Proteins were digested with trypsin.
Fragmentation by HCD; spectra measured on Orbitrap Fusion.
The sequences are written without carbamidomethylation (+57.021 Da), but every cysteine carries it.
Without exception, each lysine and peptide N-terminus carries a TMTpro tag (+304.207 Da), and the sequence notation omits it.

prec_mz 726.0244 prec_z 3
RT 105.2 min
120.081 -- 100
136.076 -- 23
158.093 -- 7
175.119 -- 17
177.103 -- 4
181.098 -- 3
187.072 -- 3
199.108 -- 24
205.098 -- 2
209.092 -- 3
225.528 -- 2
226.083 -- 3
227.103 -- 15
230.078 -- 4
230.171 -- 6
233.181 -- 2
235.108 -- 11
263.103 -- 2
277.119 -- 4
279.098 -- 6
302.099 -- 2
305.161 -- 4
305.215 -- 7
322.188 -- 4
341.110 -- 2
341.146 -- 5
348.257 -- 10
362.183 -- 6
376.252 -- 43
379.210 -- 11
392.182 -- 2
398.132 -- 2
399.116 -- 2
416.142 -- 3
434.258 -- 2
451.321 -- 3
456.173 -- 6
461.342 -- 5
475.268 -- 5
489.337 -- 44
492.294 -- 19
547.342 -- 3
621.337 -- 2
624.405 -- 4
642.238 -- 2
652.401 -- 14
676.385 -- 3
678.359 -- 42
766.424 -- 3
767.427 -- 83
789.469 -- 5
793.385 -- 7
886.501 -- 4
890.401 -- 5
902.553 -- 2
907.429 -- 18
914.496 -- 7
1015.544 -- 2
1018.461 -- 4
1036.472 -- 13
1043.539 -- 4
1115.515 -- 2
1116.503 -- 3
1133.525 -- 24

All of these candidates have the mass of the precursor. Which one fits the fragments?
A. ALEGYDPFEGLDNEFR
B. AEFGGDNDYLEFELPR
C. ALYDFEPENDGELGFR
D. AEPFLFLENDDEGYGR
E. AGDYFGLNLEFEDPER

C - ALYDFEPENDGELGFR. Match counts for b and y ions: 5 for A, 2 for B, 16 for C, 2 for D and 2 for E.

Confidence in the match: confident, 99%
Explained peaks:
- 120.08: immonium F
- 136.08: immonium Y
- 158.09: y1-NH3
- 175.12: y1
- 177.10: internal-GF-CO
- 187.07: internal-GE
- 199.11: internal-EP-CO
- 205.10: internal-GF
- 209.09: internal-EP-H2O
- 227.10: internal-EP
- 230.08: internal-ND
- 235.11: internal-DF-CO
- 263.10: internal-DF
- 277.12: internal-FE
- 279.10: internal-YD
- 302.10: internal-DGE
- 305.16: y2-NH3
- 305.22: cleaved tag
- 322.19: y2
- 341.15: internal-PEN
- 348.26: a1
- 362.18: y3-NH3
- 376.25: b1
- 379.21: y3
- 392.18: internal-LYD
- 416.14: internal-ENDG
- 456.17: internal-PEND
- 461.34: a2
- 475.27: y4-NH3
- 489.34: b2
- 492.29: y4
- 621.34: y5
- 624.41: a3
- 642.24: internal-PENDGE
- 652.40: b3
- 678.36: y6
- 767.43: b4
- 793.39: y7
- 886.50: a5
- 890.40: y8-NH3
- 907.43: y8
- 914.50: b5
- 1015.54: a6
- 1018.46: y9-H2O
- 1036.47: y9
- 1043.54: b6
- 1115.52: y10-H2O
- 1116.50: y10-NH3
- 1133.53: y10